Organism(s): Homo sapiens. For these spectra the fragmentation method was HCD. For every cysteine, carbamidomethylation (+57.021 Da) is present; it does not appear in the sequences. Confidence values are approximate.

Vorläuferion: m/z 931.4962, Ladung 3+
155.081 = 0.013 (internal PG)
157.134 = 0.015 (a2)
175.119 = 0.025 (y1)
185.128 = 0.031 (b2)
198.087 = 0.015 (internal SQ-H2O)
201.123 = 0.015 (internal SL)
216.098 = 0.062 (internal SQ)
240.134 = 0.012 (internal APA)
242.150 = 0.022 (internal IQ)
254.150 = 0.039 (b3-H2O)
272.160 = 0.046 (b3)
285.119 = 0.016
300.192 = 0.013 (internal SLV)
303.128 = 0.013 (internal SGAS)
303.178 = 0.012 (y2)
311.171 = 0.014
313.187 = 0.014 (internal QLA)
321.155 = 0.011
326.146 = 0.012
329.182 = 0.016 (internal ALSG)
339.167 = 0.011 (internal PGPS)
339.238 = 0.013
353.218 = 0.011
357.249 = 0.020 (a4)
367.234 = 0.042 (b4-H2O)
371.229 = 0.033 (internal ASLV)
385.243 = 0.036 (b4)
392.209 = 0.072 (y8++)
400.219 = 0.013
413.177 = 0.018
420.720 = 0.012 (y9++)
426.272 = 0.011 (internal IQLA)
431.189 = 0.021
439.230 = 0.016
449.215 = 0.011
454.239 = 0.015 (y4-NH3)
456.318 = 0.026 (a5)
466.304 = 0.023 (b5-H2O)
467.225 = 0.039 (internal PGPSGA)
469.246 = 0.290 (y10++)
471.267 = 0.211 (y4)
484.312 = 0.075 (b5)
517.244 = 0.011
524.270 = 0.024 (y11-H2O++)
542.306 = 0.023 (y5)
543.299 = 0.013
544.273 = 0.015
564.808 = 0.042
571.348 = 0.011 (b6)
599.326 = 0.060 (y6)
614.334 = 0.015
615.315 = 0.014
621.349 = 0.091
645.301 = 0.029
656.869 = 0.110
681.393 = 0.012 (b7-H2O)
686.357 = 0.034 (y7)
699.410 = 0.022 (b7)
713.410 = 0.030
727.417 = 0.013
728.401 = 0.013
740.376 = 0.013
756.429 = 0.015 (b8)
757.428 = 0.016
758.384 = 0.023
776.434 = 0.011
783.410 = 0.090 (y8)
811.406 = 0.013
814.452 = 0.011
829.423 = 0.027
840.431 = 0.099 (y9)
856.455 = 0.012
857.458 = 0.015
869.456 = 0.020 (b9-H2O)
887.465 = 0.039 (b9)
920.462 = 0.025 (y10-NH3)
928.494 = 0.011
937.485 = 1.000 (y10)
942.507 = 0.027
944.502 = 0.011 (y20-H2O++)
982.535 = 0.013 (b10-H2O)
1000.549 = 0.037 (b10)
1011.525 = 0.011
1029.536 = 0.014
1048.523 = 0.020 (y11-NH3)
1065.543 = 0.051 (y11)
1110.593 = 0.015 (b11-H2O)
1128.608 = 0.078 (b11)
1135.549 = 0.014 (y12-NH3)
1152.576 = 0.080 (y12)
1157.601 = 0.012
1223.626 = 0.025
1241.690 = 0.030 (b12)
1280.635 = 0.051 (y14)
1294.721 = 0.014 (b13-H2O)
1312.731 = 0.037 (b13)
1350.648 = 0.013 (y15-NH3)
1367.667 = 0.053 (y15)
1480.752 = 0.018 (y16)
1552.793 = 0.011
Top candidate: LASLVSQGMIQLALSGASQPGPSGAPAQR
Match confidence: very strong, 99%
Other candidates: none found
Mods: none
Formula: C119H202N36O39S
From protein: Reticulophagy regulator 3 (RETREG3, Q86VR2)
Residues: 397-425
Observed mass: 2791.467 Da